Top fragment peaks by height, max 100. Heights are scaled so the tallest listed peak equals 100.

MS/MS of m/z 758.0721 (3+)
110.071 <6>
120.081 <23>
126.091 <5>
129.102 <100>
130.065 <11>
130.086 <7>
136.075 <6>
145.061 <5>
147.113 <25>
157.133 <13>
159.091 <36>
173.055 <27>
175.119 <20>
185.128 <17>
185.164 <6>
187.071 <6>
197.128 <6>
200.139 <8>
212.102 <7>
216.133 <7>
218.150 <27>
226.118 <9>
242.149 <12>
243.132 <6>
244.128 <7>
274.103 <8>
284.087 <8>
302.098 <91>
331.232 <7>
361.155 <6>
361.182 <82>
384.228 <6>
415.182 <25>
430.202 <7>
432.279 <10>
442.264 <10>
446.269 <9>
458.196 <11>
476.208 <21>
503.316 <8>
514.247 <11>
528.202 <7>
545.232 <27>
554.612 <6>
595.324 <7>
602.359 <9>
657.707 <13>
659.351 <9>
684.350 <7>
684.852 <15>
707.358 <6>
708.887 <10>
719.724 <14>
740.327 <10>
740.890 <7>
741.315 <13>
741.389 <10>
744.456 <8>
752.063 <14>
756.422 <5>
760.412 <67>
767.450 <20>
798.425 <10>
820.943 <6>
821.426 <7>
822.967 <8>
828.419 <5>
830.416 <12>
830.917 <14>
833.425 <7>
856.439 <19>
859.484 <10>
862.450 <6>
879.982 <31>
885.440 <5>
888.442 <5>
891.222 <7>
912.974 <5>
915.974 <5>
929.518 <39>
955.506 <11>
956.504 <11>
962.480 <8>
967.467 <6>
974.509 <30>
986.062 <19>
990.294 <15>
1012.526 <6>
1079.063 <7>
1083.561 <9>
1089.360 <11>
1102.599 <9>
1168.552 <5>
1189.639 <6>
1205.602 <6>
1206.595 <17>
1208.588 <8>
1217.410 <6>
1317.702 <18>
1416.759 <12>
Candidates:
* DGEIVDKVVGASKDDLQATIAK - almost certain
Formula: C97H166N26O36 | Calculated monoisotopic mass: 2271.1958 Da | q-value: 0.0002 | Taxon: Glycine max
Fragment annotation: 129.102 (y1-H2O), 130.086 (y1-NH3), 145.061 (a2), 147.113 (y1), 173.055 (b2), 200.139 (y2-H2O), 218.150 (y2), 274.103 (a3), 284.087 (b3-H2O), 302.098 (b3), 331.232 (y3), 415.182 (b4), 432.279 (y4), 442.264 (int(VDKV)), 503.316 (y5), 514.247 (b5), 595.324 (y11(2+)), 657.707 (y19(3+)), 659.351 (y13(2+)), 707.358 (b14(2+)), 708.887 (y14(2+)), 719.724 (y21(3+)), 744.456 (y7), 752.063 (precursor-H2O(3+)), 821.426 (b16(2+)), 856.439 (b8), 859.484 (y8), 879.982 (y17(2+)), 885.440 (b17(2+)), 929.518 (y18(2+)), 955.506 (b9), 956.504 (y9-H2O), 962.480 (b19-H2O(2+)), 974.509 (y9), 986.062 (y19(2+)), 1012.526 (b10), 1083.561 (b11), 1102.599 (y10), 1189.639 (y11), 1317.702 (y13), 1416.759 (y14)

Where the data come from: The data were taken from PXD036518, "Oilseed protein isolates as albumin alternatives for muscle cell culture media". Experimental condition: organism: Glycine max; material: soybean protein isolate; extract: alkaline extraction, acid precipitation, soluble at pH 7.2, ultrafiltration 3 kDa. Proteins were proteolysed with trypsin. Setup: Orbitrap Exploris 480, HCD.